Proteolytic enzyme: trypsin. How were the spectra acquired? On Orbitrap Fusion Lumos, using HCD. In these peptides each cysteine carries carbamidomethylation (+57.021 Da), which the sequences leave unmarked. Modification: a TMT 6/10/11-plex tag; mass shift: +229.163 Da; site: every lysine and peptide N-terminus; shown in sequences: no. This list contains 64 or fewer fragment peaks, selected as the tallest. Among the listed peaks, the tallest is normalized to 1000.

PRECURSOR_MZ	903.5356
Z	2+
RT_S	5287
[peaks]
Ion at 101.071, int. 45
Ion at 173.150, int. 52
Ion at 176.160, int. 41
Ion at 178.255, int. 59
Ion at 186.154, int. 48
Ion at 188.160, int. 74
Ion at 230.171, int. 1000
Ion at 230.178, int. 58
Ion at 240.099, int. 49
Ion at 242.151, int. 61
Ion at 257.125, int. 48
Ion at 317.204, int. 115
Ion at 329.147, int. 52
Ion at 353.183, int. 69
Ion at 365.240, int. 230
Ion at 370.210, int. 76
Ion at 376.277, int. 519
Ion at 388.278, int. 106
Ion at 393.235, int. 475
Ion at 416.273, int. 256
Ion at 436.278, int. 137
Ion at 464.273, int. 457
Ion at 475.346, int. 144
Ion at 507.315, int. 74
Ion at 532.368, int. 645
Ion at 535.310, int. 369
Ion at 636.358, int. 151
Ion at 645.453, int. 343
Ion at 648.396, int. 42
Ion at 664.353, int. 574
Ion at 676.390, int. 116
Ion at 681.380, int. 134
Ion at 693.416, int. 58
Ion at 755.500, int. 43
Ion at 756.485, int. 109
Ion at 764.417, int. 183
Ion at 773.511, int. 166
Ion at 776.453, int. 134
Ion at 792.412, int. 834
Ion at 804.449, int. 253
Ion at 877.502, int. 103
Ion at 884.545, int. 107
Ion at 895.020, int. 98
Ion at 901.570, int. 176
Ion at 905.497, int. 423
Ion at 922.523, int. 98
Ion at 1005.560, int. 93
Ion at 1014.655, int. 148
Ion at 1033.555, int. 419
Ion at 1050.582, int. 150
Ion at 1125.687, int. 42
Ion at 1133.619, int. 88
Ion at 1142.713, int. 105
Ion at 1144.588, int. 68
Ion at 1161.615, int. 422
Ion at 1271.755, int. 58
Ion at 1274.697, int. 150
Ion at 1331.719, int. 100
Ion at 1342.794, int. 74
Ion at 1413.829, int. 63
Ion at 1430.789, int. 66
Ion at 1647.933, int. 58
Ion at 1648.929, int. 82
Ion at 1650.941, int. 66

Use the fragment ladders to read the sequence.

The neutral mass calculated from the precursor m/z 903.5356 and charge 2+ is 1805.057 Da.

y series from the C-terminal end, starting value H2O + H+ (19.018):
y1 376.277: +357.259 = K(+229.16)
y2 475.346: +99.069 = V
y3 532.368: +57.022 = G
y4 645.453: +113.085 = L/I
y5 773.511: +128.058 = Q
y6 901.570: +128.059 = Q
y7 1014.655: +113.085 = L/I
y8 1142.713: +128.058 = Q
y9 1271.755: +129.042 = E
y10 1342.794: +71.039 = A
y11 1413.829: +71.035 = A
What is left from the last y ion to MH+: 392.23 = Y with the terminal +229.16

b series, N-terminal residue first, counted from a proton (1.007):
b1 393.235: +392.228 = Y with the terminal +229.16
b2 464.273: +71.038 = A
b3 535.310: +71.037 = A
b4 664.353: +129.043 = E
b5 792.412: +128.059 = Q
b6 905.497: +113.085 = L/I
b7 1033.555: +128.058 = Q
b8 1161.615: +128.060 = Q
b9 1274.697: +113.082 = L/I
b10 1331.719: +57.022 = G
b11 1430.789: +99.070 = V
Subtract the last b ion from the whole peptide (MH+, less water): 357.26 = K(+229.16)

Answer: the peptide is YAAEQLQQIGVK, with calculated mass 1805.045 Da. The masses do not tell L from I, so that choice is not read from the ladders.

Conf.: very high, 99%
Ions assigned:
mz,ion
101.07,immonium Q
230.17,cleaved tag
242.15,int QL
257.13,int QQ
329.15,int AEQ
365.24,a(1)
370.21,int QLQ
376.28,y(1)
393.24,b(1)
436.28,a(2)
464.27,b(2)
475.35,y(2)
507.32,a(3)
532.37,y(3)
535.31,b(3)
636.36,a(4)
645.45,y(4)
664.35,b(4)
756.49,y(5)-17
764.42,a(5)
773.51,y(5)
792.41,b(5)
877.50,a(6)
884.55,y(6)-17
895.02,precursor-17(2+)
901.57,y(6)
905.50,b(6)
1005.56,a(7)
1014.66,y(7)
1033.56,b(7)
1125.69,y(8)-17
1133.62,a(8)
1142.71,y(8)
1144.59,b(8)-17
1161.62,b(8)
1271.76,y(9)
1274.70,b(9)
1331.72,b(10)
1342.79,y(10)
1413.83,y(11)
1430.79,b(11)